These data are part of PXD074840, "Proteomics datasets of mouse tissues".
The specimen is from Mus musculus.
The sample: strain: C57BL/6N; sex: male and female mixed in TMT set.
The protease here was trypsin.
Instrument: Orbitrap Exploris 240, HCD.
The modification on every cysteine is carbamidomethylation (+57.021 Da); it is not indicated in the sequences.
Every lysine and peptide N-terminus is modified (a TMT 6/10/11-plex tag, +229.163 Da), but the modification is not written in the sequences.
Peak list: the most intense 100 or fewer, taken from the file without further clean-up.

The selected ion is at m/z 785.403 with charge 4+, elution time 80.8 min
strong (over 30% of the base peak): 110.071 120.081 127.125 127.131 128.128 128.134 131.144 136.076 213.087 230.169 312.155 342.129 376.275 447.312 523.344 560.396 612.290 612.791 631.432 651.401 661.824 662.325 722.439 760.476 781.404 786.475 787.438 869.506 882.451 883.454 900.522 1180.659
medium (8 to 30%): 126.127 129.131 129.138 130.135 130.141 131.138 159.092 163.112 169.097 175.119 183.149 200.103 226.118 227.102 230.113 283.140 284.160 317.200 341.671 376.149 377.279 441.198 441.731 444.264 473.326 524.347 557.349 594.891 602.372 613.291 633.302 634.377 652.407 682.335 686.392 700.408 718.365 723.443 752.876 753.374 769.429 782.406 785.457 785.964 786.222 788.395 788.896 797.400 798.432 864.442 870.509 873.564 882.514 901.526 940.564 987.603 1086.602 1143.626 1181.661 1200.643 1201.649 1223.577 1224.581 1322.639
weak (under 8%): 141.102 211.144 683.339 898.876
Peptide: HGEEVTPEDVLSAAMYPDVFAQFK (confidence 0.99)
Modifications: only the fixed ones; Molecular formula: C137[13C]8H218N30[15N]2O43S; Calculated monoisotopic mass: 3137.5785 Da; Backbone bonds with an ion: 13 of 23; Neutral mass: 3137.583 Da; Order not shown by the fragments: H1-E4, P7-D9, S12-A13, A14-Y16, P17-V19
What each peak is:
| m/z | ion |
|---|---|
| 376.275 | y1 |
| 523.344 | y2 |
| 651.401 | y3 |
| 722.439 | y4 |
| 869.506 | y5 |
| 1180.659 | y8 |
| 682.335 | b4 |
| 341.671 | b4^2+ |
| 781.404 | b5 |
| 882.451 | b6 |
| 441.731 | b6^2+ |
| 1223.577 | b9 |
| 612.290 | b9^2+ |
| 1322.639 | b10 |
| 661.824 | b10^2+ |
| 718.365 | b11^2+ |
| 797.400 | b13^2+ |
| 634.377 | y3-17 |
| 864.442 | b6-18 |
| 752.876 | b12-18^2+ |
| 788.395 | b13-18^2+ |
| 200.103 | internal AQ |
| 213.087 | internal PD |
| 227.102 | internal PE |
| 230.113 | internal SAA |
| 312.155 | internal PDV |
| 342.129 | internal PED |
| 376.149 | internal YPD |
| 441.198 | internal PEDV |
| 110.071 | imm H |
| 120.081 | imm F |
| 136.076 | imm Y |
| 230.169 | whole tag |
| 126.127 | reporter ion |
| 127.125 | reporter ion |
| 127.131 | reporter ion |
| 128.128 | reporter ion |
| 128.134 | reporter ion |
| 129.131 | reporter ion |
| 129.138 | reporter ion |
| 130.135 | reporter ion |
| 130.141 | reporter ion |
| 131.138 | reporter ion |
| 131.144 | reporter ion |
| 377.279 | y1 iso1 |
| 524.347 | y2 iso1 |
| 612.791 | b9^2+ iso1 |
| 613.291 | b9^2+ iso2 |
| 652.407 | y3 iso1 |
| 662.325 | b10^2+ iso1 |
| 683.339 | b4 iso1 |
| 723.443 | y4 iso1 |
| 753.374 | b12-18^2+ iso1 |
| 782.406 | b5 iso1 |
| 788.896 | b13-18^2+ iso1 |
| 870.509 | y5 iso1 |
| 883.454 | b6 iso1 |
| 1181.661 | y8 iso1 |
| 1224.581 | b9 iso1 |
Looks chimeric with: DVLETLWGGPANLEAIAK (3+), giving b2 444.264, y2 447.312, b3 557.349, y3 560.396, y4 631.432, b4 686.392, y5 760.476, b5 787.438, y6 873.564, b6 900.522, y7 987.603, b7 1086.602, b8 1143.626, b9 1200.643